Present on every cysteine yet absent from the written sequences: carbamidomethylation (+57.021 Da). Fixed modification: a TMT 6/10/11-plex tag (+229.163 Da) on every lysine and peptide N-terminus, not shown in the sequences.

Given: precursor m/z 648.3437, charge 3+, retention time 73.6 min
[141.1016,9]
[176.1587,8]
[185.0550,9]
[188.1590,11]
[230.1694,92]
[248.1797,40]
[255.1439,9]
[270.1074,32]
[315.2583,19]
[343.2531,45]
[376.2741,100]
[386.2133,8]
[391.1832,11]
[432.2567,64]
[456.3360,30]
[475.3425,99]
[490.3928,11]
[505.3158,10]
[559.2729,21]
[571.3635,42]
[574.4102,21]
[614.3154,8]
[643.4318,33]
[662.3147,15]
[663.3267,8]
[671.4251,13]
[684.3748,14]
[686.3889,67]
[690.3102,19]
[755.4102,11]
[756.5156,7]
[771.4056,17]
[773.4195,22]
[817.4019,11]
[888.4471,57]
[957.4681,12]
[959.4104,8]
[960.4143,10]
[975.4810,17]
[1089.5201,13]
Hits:
* IIDDSDSNLS(+79.97)VVK, 0.60
* ILDDSDSNLS(+79.97)VVK, 0.35
Mass alone cannot separate the I and L versions.
Explained peaks (best match): y1 +K 376.2741, y2 +V 475.3425, y3 +V 574.4102, b1 +I 343.2531, b2 +I 456.3360, b3 +D 571.3635, b4 +D 686.3889, b5 +S 773.4195, b6 +D 888.4471, b7 +S 975.4810, b8 +N 1089.5201, y4-H3PO4 643.4318, y5-H3PO4 756.5156, b5-H2O 755.4102, b7-H2O 957.4681, a1 315.2583, intact tag 230.1694

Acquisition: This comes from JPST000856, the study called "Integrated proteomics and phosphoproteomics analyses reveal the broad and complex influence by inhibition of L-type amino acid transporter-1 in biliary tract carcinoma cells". The sample originates from Homo sapiens. Conditions of this sample: strain: KKU-100; material: biliary tract cancer cells; extract: IMAC phosphopeptide enrichment. The proteins underwent trypsin digestion. What were the spectra measured on? Q Exactive.